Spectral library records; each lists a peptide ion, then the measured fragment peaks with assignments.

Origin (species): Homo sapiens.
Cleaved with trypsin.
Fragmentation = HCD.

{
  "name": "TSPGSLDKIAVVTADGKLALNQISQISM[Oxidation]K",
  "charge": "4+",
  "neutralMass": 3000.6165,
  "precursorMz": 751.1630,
  "data": [[120.08, 117], [129.10, 359, "y(1)-H2O"], [130.09, 115, "y(1)-NH3"], [147.11, 151, "y(1)"], [161.09, 180, "a(2)"], [189.09, 137, "b(2)"], [197.13, 95], [215.14, 167], [216.10, 120], [242.11, 112, "internal-SPG"], [294.15, 167, "y(2)"], [313.03, 154], [317.18, 260, "y(3)-CH4SO"], [356.20, 97, "internal-LNQ"], [381.18, 459, "y(3)"], [426.23, 92], [427.26, 189], [430.27, 98, "y(4)-CH4SO"], [441.26, 164], [470.22, 302, "internal-PGSLD"], [485.27, 133], [494.27, 222, "y(4)"], [527.32, 103], [541.31, 127], [568.32, 105], [586.32, 87], [598.32, 170, "internal-PGSLDK"], [604.31, 96, "y(5)-H2O"], [605.30, 129, "y(5)-NH3"], [622.33, 108, "y(5)"], [645.36, 617, "y(6)-CH4SO"], [657.36, 101], [669.39, 98], [709.35, 1000, "y(6)"], [711.38, 123], [758.44, 143, "y(7)-CH4SO"], [768.43, 282], [774.44, 110], [782.44, 175], [822.44, 276, "y(7)"], [832.45, 89], [851.47, 103], [866.97, 102, "y(16)++"], [867.46, 188], [868.48, 94, "b(18)-H2O++"], [869.49, 104], [881.51, 359], [884.50, 95], [885.49, 124, "y(17)-CH4SO++"], [909.49, 121], [911.51, 143], [917.50, 195, "y(17)++"], [967.53, 99, "y(28)+++"], [970.53, 222, "b(10)"], [980.57, 189], [996.55, 130], [1000.54, 126, "y(9)-CH4SO"], [1012.54, 93], [1064.55, 90, "y(9)"], [1065.56, 105, "y(9) M+1"], [1069.59, 254, "b(11)"], [1091.10, 91], [1177.63, 107, "y(10)"], [1248.66, 121, "y(11)"]]
}
P(correct): 0.99

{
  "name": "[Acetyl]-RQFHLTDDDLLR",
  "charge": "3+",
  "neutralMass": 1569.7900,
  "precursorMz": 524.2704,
  "data": [[110.07, 533, "immonium H"], [120.08, 59, "immonium F"], [129.10, 95], [159.09, 62], [175.12, 215, "y(1)"], [215.14, 50, "internal-LT"], [230.08, 77], [258.16, 59], [288.20, 64, "y(2)"], [292.16, 547], [306.16, 860, "b(4)++"], [327.18, 62, "b(2)"], [348.70, 79], [362.70, 181, "b(5)++"], [401.29, 126, "y(3)"], [404.22, 53, "b(6)-H2O++"], [404.72, 74, "b(6)-NH3++"], [407.82, 136], [413.23, 99, "b(6)++"], [425.83, 252], [443.84, 191], [445.80, 69], [445.89, 71], [446.26, 109, "a(3)"], [463.81, 114], [470.74, 70, "b(7)++"], [474.25, 352, "b(3)"], [474.78, 86], [475.26, 64], [480.76, 57, "y(8)++"], [481.82, 997], [482.81, 205], [514.80, 99], [516.32, 148, "y(4)"], [518.26, 213, "parent-H2O+++"], [518.60, 310, "parent-NH3+++"], [528.26, 86, "b(8)++"], [549.79, 41], [569.82, 51], [583.32, 79], [585.76, 209, "b(9)++"], [590.31, 52], [611.31, 822, "b(4)"], [619.99, 41], [631.34, 189, "y(5)"], [632.36, 72], [635.00, 38], [663.88, 51], [703.40, 55], [733.30, 49], [746.37, 426, "y(6)"], [759.52, 39], [804.44, 37], [847.42, 1000, "y(7)"], [849.44, 78], [850.50, 87], [955.00, 48], [959.50, 38], [960.50, 225, "y(8)"], [961.52, 96], [1174.26, 55], [1233.00, 46], [1464.24, 40], [1466.05, 41]]
}
P(correct): 0.99

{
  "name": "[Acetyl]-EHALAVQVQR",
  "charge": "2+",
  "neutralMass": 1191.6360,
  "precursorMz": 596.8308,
  "data": [[110.07, 466, "immonium H"], [116.07, 110], [129.10, 87], [136.08, 60], [143.08, 82], [155.12, 177], [161.09, 97], [171.08, 90], [175.12, 149, "y(1)"], [181.11, 35, "internal-HA-CO"], [189.09, 83], [203.12, 207], [209.10, 169, "internal-HA"], [231.12, 108], [281.13, 36, "a(2)"], [286.15, 42, "y(2)-NH3"], [289.16, 192], [291.11, 80, "b(2)-H2O"], [299.17, 68, "internal-AVQ"], [303.18, 51, "y(2)"], [304.18, 44], [309.12, 1000, "b(2)"], [352.16, 100, "a(3)"], [356.07, 39], [357.07, 47], [362.15, 50, "b(3)-H2O"], [380.16, 735, "b(3)"], [402.25, 55, "y(3)"], [493.24, 308, "b(4)"], [504.25, 44], [511.30, 423, "y(9)++"], [513.28, 37, "y(4)-NH3"], [521.29, 110], [530.31, 198, "y(4)"], [543.33, 151], [551.26, 54], [564.28, 169, "b(5)"], [578.32, 37], [580.28, 36], [587.83, 160, "parent-H2O++"], [617.33, 76], [628.84, 47], [629.38, 297, "y(5)"], [663.35, 54, "b(6)"], [679.83, 116], [693.36, 56], [700.42, 773, "y(6)"], [721.87, 107], [758.46, 59], [765.85, 199], [766.34, 63], [778.41, 72], [778.91, 78], [792.38, 40], [801.37, 414], [803.42, 50], [813.50, 993, "y(7)"], [884.54, 852, "y(8)"], [890.47, 49], [909.38, 121], [944.52, 35], [1022.47, 58], [1041.57, 151], [1051.48, 33]]
}
P(correct): 0.99